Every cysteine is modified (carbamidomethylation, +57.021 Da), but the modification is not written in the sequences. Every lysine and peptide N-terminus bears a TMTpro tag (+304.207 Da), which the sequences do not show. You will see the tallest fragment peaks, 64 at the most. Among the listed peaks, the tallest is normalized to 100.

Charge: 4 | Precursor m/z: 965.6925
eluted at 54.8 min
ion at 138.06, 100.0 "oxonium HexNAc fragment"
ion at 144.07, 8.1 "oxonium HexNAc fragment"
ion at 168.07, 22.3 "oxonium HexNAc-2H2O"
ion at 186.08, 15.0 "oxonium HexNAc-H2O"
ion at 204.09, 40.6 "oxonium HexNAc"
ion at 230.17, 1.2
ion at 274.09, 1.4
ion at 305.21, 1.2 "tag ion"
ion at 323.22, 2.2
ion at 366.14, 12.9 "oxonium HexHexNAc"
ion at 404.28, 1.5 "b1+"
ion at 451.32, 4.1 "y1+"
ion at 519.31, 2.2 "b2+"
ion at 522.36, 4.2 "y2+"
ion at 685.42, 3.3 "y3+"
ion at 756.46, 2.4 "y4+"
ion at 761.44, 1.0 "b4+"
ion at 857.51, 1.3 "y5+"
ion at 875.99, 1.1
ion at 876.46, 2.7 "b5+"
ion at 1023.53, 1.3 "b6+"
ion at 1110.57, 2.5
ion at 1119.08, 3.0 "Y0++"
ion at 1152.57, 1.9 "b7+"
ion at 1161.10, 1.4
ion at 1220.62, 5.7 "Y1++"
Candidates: {"VDLEDFEN(HexNAc4Hex5)NTAYAK": "90%"}
Modifications: an N-glycan of composition HexNAc4Hex5 on N8
Theoretical neutral mass: 3858.7325 Da
Precursor error: +2.2 ppm
Matched intensity: 96%
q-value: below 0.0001
Species: Homo sapiens

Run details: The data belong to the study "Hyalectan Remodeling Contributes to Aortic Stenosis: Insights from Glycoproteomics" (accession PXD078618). The sample under study is from Homo sapiens. Conditions of this sample: material: aortic valve leaflet; extract: guanidine HCl extract, glycopeptide enriched (HILIC-Z); multiplexed groups: control valve, noncalcified and calcified regions of diseased valve, pooled reference. Digestion: trypsin. How were the spectra acquired? On Orbitrap Ascend, using HCD.